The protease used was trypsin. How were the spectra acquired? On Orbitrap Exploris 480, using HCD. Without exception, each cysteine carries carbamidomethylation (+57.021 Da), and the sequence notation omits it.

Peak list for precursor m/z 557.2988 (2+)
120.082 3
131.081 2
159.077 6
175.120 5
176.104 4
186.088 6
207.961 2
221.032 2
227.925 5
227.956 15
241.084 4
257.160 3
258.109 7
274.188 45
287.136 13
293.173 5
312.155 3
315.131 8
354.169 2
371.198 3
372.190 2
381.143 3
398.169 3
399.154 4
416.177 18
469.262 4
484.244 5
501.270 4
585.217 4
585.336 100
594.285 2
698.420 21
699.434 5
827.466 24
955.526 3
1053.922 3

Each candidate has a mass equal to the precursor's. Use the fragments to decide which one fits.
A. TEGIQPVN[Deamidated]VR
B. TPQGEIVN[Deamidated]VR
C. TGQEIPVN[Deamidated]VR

Candidate C: TGQEIPVN[Deamidated]VR.

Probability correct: 99%
Ion assignments:
- a2, 131.081
- b2, 159.077
- y1, 175.120
- GQ internal, 186.088
- y2-NH3, 257.160
- QE internal, 258.109
- y2, 274.188
- b3, 287.136
- y5++, 293.173
- PVN[Deamidated] internal, 312.155
- GQE internal, 315.131
- y3-NH3, 372.190
- b4-H2O, 398.169
- b4-NH3, 399.154
- b4, 416.177
- y8-H2O++, 469.262
- y5, 585.336
- y6, 698.420
- y7, 827.466
- y8, 955.526